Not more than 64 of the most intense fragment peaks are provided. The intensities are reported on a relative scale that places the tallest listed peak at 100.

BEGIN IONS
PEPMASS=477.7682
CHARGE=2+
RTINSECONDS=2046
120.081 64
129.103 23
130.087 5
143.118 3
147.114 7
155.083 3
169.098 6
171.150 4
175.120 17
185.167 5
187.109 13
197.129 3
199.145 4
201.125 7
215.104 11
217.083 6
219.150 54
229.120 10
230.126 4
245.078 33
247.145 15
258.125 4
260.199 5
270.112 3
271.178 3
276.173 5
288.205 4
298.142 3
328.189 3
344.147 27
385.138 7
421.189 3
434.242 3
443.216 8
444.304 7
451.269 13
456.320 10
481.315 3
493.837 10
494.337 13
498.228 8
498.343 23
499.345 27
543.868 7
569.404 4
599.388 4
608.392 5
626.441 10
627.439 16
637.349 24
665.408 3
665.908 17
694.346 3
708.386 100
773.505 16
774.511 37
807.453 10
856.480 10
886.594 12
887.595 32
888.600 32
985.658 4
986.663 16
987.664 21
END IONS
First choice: FVAWYLR
Posterior probability: 0.99
Could also be: none
Mods: none
Chemical formula: C49H67N11O9
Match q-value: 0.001
Protein match: AIPR protein (C3Y92_08610, A0A4P6HK60)
Stretches of unproven order: none
What each peak is: 120.081 immonium F; 175.120 y1+; 219.150 a2+; 247.145 b2+; 271.178 y2-NH3+; 288.205 y2+; 421.189 AWY internal; 434.242 y3-NH3+; 451.269 y3+; 637.349 y4+; 708.386 y5+; 807.453 y6+
Likely interfering peptide: VDEVVLFKPLLR/3 at m/z 476.63, with 215.104 b2+; 344.147 b3+; 443.216 b4+; 498.343 y4+; 626.441 y5+; 773.505 y6+; 886.594 y7+; 985.658 y8+

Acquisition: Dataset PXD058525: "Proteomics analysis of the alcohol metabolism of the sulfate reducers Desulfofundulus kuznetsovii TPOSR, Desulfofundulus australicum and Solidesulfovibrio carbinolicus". Recorded for this sample: material: cells; genotype: wild type; treatment: electron donor: methanol; dose: 20 mM; medium: sulfate basal medium with cobalt and vitamin B12; time: mid-exponential phase. Digestion protease: trypsin. Fragment spectra were generated by HCD and measured on Orbitrap Exploris 480.